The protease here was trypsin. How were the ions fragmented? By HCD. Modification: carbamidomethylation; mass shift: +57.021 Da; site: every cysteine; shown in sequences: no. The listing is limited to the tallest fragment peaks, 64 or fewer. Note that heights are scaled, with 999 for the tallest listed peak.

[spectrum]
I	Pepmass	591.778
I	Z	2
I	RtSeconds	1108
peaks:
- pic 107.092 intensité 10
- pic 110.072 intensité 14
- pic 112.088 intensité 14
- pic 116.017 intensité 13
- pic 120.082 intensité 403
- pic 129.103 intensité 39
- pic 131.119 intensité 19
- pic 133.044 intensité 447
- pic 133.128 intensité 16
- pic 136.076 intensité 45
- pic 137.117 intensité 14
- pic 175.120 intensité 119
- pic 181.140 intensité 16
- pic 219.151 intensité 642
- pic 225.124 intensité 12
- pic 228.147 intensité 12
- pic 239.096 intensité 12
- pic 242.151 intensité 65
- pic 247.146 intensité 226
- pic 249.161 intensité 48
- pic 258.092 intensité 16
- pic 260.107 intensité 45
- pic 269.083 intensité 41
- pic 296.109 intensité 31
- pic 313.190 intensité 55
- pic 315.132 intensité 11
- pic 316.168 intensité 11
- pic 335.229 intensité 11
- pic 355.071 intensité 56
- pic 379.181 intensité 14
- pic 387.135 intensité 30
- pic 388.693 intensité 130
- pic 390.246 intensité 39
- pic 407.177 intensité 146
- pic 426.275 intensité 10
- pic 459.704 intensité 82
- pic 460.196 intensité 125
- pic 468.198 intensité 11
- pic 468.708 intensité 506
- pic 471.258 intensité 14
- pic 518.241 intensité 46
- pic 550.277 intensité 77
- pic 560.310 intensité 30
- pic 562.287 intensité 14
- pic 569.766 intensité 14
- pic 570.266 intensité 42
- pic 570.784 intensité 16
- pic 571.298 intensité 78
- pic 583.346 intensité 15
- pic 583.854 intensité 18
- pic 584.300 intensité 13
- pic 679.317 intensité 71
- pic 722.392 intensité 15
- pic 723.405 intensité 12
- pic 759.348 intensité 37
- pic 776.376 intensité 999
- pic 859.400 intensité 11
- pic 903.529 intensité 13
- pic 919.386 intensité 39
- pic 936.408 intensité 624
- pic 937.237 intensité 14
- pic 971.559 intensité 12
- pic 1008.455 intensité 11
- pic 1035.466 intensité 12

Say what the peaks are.
y1 +R = 175.120 | y3 +SK = 390.246 | y4 +C = 550.277 | y5 +E = 679.317 | y6 +P = 776.376 | y6++ = 388.693 | y7 +C = 936.408 | y7++ = 468.708 | y8 +V = 1035.466 | y8++ = 518.241 | b2 +FV = 247.146 | b3 +C = 407.177 | y6-NH3 = 759.348 | y7-NH3 = 919.386 | y7-H2O++ = 459.704 | y7-NH3++ = 460.196 | a2 = 219.151 | a3 = 379.181 | internal-CP = 258.092 | internal-VC = 260.107 | internal-CPE = 387.135 | imm R-NH3 = 112.088 | imm F = 120.082 | imm C(cam) = 133.044

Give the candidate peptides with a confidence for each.
FVCPECSKR
Match confidence: confident
Not ruled out: none in contention

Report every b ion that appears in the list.
b2 and b3.

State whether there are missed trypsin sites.
The count is 1, after K8.

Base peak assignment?
At m/z 776.376 the ion is y6, which denotes the last 6 residues (PECSKR), charge 1+.